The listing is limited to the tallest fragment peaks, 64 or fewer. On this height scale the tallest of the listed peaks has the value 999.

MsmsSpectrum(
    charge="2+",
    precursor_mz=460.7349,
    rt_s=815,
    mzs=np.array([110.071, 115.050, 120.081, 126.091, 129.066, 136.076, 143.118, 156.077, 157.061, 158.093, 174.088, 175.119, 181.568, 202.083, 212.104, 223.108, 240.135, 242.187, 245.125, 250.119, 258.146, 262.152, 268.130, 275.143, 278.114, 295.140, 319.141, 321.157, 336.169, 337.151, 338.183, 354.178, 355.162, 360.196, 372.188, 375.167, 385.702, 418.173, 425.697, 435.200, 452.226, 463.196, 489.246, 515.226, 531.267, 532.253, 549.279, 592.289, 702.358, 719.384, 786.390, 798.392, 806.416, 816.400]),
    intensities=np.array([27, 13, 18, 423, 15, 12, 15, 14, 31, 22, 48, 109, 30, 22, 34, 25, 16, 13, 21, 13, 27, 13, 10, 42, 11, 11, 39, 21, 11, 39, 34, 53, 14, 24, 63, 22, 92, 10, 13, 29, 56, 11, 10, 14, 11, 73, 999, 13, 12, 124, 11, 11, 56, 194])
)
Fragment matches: 175.119 -> y1 +R, 338.183 -> y2 +Y, 452.226 -> y3 +N, 549.279 -> y4 +P, 275.143 -> y4^2, 719.384 -> y5 +K(+42.01), 360.196 -> y5^2, 806.416 -> y6 +S, 202.083 -> b2 +NS, 372.188 -> b3 +K(+42.01), 158.093 -> y1-17, 321.157 -> y2-17, 435.200 -> y3-17, 531.267 -> y4-18, 532.253 -> y4-17, 702.358 -> y5-17, 354.178 -> b3-18, 355.162 -> b3-17, 174.088 -> a2, 212.104 -> int. PN, 240.135 -> int. SK(+42.01)-18, 250.119 -> int. NY-28, 258.146 -> int. SK(+42.01), 278.114 -> int. NY, 375.167 -> int. PNY, 126.091 -> imm. K(ac)-17, 136.076 -> imm. Y, 143.118 -> imm. K(ac)
Best candidate: NSK(+42.01)PNYR [near certain, 99%]
Monoisotopic mass: 919.4512 Da
Precursor error: +4.4 ppm
Share of listed intensity explained: 77%
Bond coverage: 6 of 6
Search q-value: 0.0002
Order not fixed by the main ion series: none

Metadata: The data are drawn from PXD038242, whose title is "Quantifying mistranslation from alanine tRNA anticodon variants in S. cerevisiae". Organism: Saccharomyces cerevisiae. Experimental condition: material: cells; medium: medium lacking leucine and uracil. The enzyme used for digestion was trypsin. Instrument: Orbitrap Eclipse, HCD.